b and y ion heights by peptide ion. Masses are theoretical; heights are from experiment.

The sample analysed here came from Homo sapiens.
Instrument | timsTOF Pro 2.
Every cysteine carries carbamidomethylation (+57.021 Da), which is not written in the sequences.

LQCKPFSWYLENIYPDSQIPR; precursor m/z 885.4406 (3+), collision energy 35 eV
[272.172,77] y2
[385.256,72] y3
[406.717,60] y7++
[530.276,48] b4
[600.346,38] y5
[605.789,69] b9++
[662.331,67] b10++
[715.373,36] y6
[726.853,78] b11++
[774.397,59] b6
[783.874,52] b12++
[812.426,100] y7
[840.416,75] b13++
[861.429,69] b7
[921.948,59] b14++
[975.489,56] y8
[1047.508,30] b8
[1071.504,51] b17++
[1202.616,53] y10
[1679.825,50] b13

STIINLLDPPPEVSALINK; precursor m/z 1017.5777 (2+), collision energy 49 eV
[374.240,67] y3
[415.255,100] b4
[487.324,91] y4
[529.298,73] b5
[642.382,81] b6
[645.393,100] y6
[744.461,81] y7
[870.493,30] b8
[1067.609,61] y10
[1164.662,55] y11
[1279.689,52] y12

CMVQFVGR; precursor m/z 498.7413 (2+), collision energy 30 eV
[292.078,62] b2
[391.147,72] b3
[478.277,88] y4
[606.336,81] y5
[705.404,100] y6
[836.445,50] y7

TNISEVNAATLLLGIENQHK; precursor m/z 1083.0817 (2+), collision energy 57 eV
[329.182,85] b3
[526.273,63] y4
[545.257,44] b5
[644.325,80] b6
[655.316,7] y5
[758.368,100] b7
[768.400,64] y6
[825.421,66] y7
[829.405,30] b8
[900.442,30] b9
[938.505,39] y8
[1001.490,28] b10
[1051.589,62] y9
[1114.574,62] b11
[1164.674,7] y10
[1265.721,33] y11
[1336.758,20] y12
[1407.795,49] y13
[1521.838,57] y14
[1620.907,52] y15

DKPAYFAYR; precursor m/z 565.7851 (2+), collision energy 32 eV
[244.129,11] b2
[338.182,11] y2
[341.182,10] b3
[409.219,17] y3
[412.219,8] b4
[556.288,12] y4
[575.282,14] b5
[719.351,48] y5
[790.388,38] y6
[793.388,7] b7
[887.441,100] y7

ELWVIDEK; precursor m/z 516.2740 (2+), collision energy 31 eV
[391.182,100] y3
[429.213,68] b3
[504.266,88] y4
[603.335,48] y5
[789.414,39] y6

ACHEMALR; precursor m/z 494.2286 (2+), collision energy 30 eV
[369.134,26] b3
[490.281,56] y4
[619.323,100] y5
[629.217,33] b5
[700.254,31] b6
[756.382,57] y6
[916.413,24] y7

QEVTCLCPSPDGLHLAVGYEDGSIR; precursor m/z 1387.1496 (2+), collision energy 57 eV
[432.257,8] y4
[676.326,40] y6
[891.370,34] b7
[896.411,100] y8
[1066.516,73] y10
[1075.455,19] b9
[1179.600,76] y11

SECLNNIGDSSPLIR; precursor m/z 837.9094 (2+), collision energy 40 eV
[217.082,1] b2
[288.203,3] y2
[377.113,21] b3
[401.287,5] y3
[490.197,6] b4
[498.340,16] y4
[585.372,11] y5
[604.240,6] b5
[672.404,23] y6
[718.282,9] b6
[787.431,13] y7
[831.367,13] b7
[844.452,100] y8
[888.388,3] b8
[957.536,16] y9
[1003.415,2] b9
[1071.579,11] y10
[1090.447,2] b10
[1177.479,3] b11
[1185.622,13] y11
[1298.706,3] y12
[1387.616,2] b13
[1458.737,1] y13
[1500.700,2] b14